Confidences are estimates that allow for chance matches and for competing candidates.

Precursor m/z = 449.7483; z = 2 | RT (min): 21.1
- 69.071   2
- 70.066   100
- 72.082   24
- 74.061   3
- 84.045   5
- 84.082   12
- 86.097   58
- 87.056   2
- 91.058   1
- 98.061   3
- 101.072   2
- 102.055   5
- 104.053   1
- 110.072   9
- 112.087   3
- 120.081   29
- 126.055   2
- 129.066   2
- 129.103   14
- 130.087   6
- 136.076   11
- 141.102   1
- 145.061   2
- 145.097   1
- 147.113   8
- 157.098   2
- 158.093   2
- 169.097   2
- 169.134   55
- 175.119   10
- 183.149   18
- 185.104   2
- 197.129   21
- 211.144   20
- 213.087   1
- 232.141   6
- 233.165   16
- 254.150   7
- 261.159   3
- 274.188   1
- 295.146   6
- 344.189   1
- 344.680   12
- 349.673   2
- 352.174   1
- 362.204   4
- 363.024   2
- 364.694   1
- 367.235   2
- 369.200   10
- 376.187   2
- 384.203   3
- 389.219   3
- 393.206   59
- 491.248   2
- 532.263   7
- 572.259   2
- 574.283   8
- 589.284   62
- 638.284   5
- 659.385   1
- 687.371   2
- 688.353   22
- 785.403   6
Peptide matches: {"LPVGYHGR": "high"}
Modified residues: none | Molecular formula: C41H63N13O10 | Calculated monoisotopic mass: 897.4821 Da | Precursor mass error: -0.0 ppm | Matched intensity: 78% | Bond coverage: 7 of 7 | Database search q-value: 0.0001 | Protein match: Fumarylacetoacetase (FAH, A0A671THW5) | Position in protein: 173-180 | Species: Sparus aurata | Order taken from the database: none
Peaks accounted for: 175.119 y1; 232.141 y2; 369.200 y3; 532.263 y4; 589.284 y5; 295.146 y5++; 688.353 y6; 344.680 y6++; 785.403 y7; 393.206 y7++; 211.144 b2; 367.235 b4; 158.093 y1-NH3; 352.174 y3-NH3; 572.259 y5-NH3; 183.149 a2; 129.103 VG-CO internal; 157.098 VG internal; 169.134 PV-CO internal; 197.129 PV internal; 254.150 PVG internal; 70.066 imm. P; 72.082 imm. V; 86.097 imm. L/I; 110.072 imm. H; 112.087 imm. R-NH3; 136.076 imm. Y

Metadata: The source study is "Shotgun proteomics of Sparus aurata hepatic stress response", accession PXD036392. Species of origin: Sparus aurata. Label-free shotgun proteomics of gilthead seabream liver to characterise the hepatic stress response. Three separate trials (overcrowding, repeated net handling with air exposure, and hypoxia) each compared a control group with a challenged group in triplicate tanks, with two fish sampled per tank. Liver proteins extracted in urea/thiourea/CHAPS, cleaned up, SP3 digestion with Trypsin/LysC; 500 ng peptides on nanoLC (50 cm C18 EASY-Spray) coupled to Q Exactive, positive-mode DDA top-10 HCD, label-free. Peptides were generated by digestion with trypsin. Which instrument? Q Exactive.